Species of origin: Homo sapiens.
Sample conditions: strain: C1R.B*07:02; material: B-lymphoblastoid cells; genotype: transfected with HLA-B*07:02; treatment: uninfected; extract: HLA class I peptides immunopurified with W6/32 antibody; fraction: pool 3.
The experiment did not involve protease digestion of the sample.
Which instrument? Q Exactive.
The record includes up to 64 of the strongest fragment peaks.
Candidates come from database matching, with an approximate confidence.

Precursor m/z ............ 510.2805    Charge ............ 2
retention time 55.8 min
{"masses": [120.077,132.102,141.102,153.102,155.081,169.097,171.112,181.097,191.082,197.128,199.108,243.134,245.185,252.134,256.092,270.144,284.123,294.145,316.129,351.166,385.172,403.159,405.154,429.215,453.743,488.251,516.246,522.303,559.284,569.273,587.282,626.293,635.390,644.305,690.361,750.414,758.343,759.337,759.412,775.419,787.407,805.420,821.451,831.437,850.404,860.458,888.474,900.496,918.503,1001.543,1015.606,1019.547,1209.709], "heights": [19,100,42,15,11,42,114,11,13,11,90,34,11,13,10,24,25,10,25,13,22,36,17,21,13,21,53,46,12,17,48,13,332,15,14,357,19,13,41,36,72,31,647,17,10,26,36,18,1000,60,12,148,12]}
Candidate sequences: {"TPADIRSFL": "99%"}
Formula: C46H74N12O14
Precursor mass error: +1.7 ppm
Cleavages seen: 6 of 8
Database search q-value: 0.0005
Observed mass: 1018.546 Da
Labelled peaks: y1 at 132.102 | internal PA-CO at 141.102 | internal PA at 169.097 | a2 at 171.112 | b2-H2O at 181.097 | b2 at 199.108 | b3-H2O at 252.134 | b3 at 270.144 | internal PAD at 284.123 | b4 at 385.172 | y4 at 522.303 | y5 at 635.390 | y6 at 750.414 | y7 at 821.451 | y8-H2O at 900.496 | y8 at 918.503 | prec at 1019.547